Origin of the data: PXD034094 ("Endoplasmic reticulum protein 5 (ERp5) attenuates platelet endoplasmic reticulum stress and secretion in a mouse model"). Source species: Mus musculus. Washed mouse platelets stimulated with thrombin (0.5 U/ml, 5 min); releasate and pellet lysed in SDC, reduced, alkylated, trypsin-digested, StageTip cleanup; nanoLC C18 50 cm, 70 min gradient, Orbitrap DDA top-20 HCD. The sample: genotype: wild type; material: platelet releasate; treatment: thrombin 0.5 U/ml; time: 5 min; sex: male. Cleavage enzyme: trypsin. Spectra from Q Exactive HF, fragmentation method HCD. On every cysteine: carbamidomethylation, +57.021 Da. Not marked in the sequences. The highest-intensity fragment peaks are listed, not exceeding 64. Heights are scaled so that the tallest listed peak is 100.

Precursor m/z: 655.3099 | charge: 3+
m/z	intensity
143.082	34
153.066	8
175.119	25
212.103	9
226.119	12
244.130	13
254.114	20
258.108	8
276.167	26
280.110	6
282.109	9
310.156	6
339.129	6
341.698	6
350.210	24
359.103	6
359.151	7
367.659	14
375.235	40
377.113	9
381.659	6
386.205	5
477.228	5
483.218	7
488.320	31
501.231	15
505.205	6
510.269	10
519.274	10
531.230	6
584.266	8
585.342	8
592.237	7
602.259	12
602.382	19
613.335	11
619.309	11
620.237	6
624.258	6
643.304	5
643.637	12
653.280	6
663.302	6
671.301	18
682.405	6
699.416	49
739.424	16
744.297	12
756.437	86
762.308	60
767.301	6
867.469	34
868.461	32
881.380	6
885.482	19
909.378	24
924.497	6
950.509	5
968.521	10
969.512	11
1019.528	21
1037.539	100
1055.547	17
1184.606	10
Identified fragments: y1 175.119; y2 276.167; y3 375.235; y4 488.320; y6 699.416; y6^2 350.210; y7 756.437; y8 885.482; y9 968.521; y10 1055.547; b2 143.082; b3 258.108; b4 386.205; b5 501.231; b7 762.308; b7^2 381.659; b8 909.378; y6-NH3^2 341.698; y8-H2O 867.469; y8-NH3 868.461; y9-H2O 950.509; y10-H2O 1037.539; y10-H2O^2 519.274; y11-H2O 1184.606; b5-H2O 483.218; b6-H2O 584.266; b7-H2O 744.297; b12-H2O^2 624.258; a8 881.380; internal PN 212.103; internal DK 244.130; internal DTC-H2O 359.103; internal DTC 377.113; internal KDTC 505.205
Peptide call: AADKDTCFST(-h2o)EGPNLVTR [75%] / AADKDTCFS(-h2o)TEGPNLVTR [5%] / AADKDTCFSTE(-h2o)GPNLVTR [5%]
Too few site-determining ions to place the modification firmly.
Protein: Albumin (Alb, P07724)
Position in protein: 585-602